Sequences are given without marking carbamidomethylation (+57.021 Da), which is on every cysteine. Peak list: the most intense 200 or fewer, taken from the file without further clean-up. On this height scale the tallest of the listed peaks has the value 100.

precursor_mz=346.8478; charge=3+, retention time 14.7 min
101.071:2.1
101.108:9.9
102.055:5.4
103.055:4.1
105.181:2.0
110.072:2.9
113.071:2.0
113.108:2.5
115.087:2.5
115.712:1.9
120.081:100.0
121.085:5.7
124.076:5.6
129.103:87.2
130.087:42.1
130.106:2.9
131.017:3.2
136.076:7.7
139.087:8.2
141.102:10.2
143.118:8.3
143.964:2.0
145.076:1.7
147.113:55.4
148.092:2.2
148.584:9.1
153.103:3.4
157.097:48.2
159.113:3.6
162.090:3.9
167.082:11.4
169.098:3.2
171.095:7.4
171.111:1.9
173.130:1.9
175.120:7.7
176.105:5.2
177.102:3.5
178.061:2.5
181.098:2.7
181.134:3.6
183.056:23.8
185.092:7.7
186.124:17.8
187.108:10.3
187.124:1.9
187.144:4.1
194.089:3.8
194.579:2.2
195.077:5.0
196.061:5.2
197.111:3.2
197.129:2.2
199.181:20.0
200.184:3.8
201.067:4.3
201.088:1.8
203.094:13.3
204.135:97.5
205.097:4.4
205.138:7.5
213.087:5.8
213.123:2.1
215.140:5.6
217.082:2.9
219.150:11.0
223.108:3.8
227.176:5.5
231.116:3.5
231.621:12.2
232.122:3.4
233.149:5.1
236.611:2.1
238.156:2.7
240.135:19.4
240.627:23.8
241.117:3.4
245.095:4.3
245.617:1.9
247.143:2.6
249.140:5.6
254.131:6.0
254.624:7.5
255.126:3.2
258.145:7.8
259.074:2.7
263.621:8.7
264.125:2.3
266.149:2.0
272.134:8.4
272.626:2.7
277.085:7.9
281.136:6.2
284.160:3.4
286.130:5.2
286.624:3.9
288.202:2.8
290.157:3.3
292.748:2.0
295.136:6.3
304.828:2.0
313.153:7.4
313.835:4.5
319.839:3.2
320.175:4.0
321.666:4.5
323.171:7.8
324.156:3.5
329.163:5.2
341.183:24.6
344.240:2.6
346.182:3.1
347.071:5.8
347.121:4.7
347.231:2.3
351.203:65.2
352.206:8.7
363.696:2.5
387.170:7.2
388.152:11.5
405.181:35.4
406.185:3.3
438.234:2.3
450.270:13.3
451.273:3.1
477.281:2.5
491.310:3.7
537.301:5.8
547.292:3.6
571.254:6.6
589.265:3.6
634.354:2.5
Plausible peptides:
1. KEM[+15.9949]PSVFGK (confidence 99%)
Modified residues: oxidation on M3 | Elemental formula: C46H75N11O14S | Intensity explained: 67% | Cleavages seen: 7 of 8 | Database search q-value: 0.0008 | Neutral mass: 1037.522 Da
Assigned peaks: 120.08 (immonium F) | 204.14 (y2+) | 129.10 (y1-H2O+) | 351.20 (y3+) | 147.11 (y1+) | 157.10 (internal PS-CO) | 130.09 (y1-NH3+) | 405.18 (b3+) | 341.18 (b3-CH4SO+) | 240.14 (b2-H2O+) | 186.12 (y2-H2O+) | 450.27 (y4+) | 203.09 (b3++) | 388.15 (b3-NH3+) | 167.08 (internal PS-H2O) | 219.15 (internal VF-CO) | 187.11 (y2-NH3+) | 101.11 (a1+) | 352.21 (y3+ isotope) | 277.09 (internal EM[+15.9949]) | 258.15 (b2+) | 185.09 (internal PS) | 205.14 (y2+ isotope) | 387.17 (b3-H2O+) | 571.25 (b5-H2O+) | 295.14 (b5++) | 537.30 (y5+) | 121.09 (immonium F isotope) | 102.06 (immonium E) | 176.11 (y3++) | 286.13 (b5-H2O++) | 205.10 (internal FG) | 245.10 (internal M[+15.9949]P) | 286.62 (b5-NH3++) | 194.09 (b3-H2O++) | 589.27 (b5+) | 177.10 (internal FG-CO) | 241.12 (b2-NH3+) | 284.16 (internal PSV) | 406.19 (b3+ isotope) | 451.27 (y4+ isotope) | 130.11 (y1-H2O+ isotope) | 259.07 (internal EM[+15.9949]-H2O) | 247.14 (internal VF) | 634.35 (y6+) | 438.23 (b4-CH4SO+) | 194.58 (b3-NH3++) | 266.15 (internal PSV-H2O)

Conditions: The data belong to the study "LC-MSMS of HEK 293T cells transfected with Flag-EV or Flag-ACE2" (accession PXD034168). The sample material stems from Homo sapiens. Recorded for this sample: strain: HEK293T; material: cell lysate; genotype: Flag empty vector; treatment: bait: none (Flag empty vector control); extract: anti-FLAG M2 immunoprecipitation, whole gel lane. The proteins had been digested by trypsin. Setup: Q Exactive HF, HCD.